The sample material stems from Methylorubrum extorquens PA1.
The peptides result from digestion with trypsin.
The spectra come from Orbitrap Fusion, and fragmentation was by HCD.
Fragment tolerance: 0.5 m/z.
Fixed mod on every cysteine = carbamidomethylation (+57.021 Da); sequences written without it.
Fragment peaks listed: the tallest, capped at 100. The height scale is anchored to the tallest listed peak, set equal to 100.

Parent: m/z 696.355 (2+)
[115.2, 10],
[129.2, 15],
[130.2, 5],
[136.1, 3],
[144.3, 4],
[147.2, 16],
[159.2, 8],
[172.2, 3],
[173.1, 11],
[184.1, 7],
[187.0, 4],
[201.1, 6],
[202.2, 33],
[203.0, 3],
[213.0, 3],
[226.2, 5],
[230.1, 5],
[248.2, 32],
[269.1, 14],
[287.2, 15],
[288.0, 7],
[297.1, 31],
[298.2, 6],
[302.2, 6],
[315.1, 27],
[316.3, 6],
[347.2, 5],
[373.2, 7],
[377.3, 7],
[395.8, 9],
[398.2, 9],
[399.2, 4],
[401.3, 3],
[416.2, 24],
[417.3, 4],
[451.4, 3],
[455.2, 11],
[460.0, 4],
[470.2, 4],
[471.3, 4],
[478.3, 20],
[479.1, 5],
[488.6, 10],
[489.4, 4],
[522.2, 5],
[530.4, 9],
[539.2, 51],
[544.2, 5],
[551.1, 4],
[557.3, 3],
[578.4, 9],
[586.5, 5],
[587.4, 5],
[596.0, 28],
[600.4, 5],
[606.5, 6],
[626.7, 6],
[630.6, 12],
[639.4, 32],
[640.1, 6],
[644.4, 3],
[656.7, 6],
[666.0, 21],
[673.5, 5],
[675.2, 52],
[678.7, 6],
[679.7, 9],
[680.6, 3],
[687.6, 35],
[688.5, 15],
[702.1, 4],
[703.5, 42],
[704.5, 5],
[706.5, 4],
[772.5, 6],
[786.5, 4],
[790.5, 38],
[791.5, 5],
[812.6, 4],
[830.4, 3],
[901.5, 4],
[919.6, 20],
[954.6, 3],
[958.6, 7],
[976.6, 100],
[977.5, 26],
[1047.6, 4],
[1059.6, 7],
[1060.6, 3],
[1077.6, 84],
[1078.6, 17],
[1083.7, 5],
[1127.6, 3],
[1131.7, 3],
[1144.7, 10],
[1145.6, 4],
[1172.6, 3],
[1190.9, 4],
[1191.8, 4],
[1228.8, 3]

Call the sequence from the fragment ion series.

In neutral form, the 2+ precursor at m/z 696.355 has a mass of 1390.695 Da.

y series read C-terminus first; origin at water plus a proton (19.018):
y1 147.2: +128.2 = K/Q
y2 248.2: +101.0 = T
y3 377.3: +129.1 = E
y4 478.3: +101.0 = T
y5 606.5: +128.2 = K/Q
y6 703.5: +97.0 = P
y7 790.5: +87.0 = S
y8 919.6: +129.1 = E
y9 976.6: +57.0 = G
y10 1077.6: +101.0 = T
Remaining mass between the last y ion and MH+: 314.1 = a gap (could be K/Q + W, in either order)

From the N-terminus, the b series, with one proton (1.007) as its origin:
b 115.2: +114.2 = a mass that would fit N, or G + G
b 202.2: +87.0 = S
b 315.1: +112.9 = L/I
b 416.2: +101.1 = T
b 786.5: +370.3 = a stretch that the mass alone does not identify
b 1144.7: +358.2 = a stretch that the mass alone does not identify
Taking water and the last b ion from MH+ leaves 229.0 = a gap (could be D + N, or K/Q + T, in either order)

From these steps alone: [114.2]SLTGESP(K/Q)TET(K/Q). Mass does not tell L from I, so L stands for either.

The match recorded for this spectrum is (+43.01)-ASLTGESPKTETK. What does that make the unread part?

- (+43.01)-A: calculated 114.043, observed 114.2
The whole peptide comes to 1390.694 Da, against 1390.695 measured.

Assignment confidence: 90%
Assignments:
115.2 → b1
129.2 → y1-H2O
147.2 → y1
184.1 → b2-H2O
202.2 → b2
248.2 → y2
287.2 → a3
297.1 → b3-H2O
315.1 → b3
377.3 → y3
395.8 → y7(2+)
398.2 → b4-H2O
416.2 → b4
417.3 → b4 13C
455.2 → b5-H2O
478.3 → y4
479.1 → y4 13C
530.4 → y10-H2O(2+)
539.2 → y10(2+)
596.0 → y11(2+)
606.5 → y5
630.6 → y12-H2O(2+)
639.4 → y12(2+)
687.6 → p-H2O(2+)
703.5 → y6
704.5 → y6 13C
772.5 → y7-H2O
786.5 → b8
790.5 → y7
791.5 → y7 13C
901.5 → y8-H2O
919.6 → y8
958.6 → y9-H2O
976.6 → y9
977.5 → y9 13C
1059.6 → y10-H2O
1077.6 → y10
1078.6 → y10 13C
1127.6 → b11-NH3
1144.7 → b11
1145.6 → b11 13C
1172.6 → y11-H2O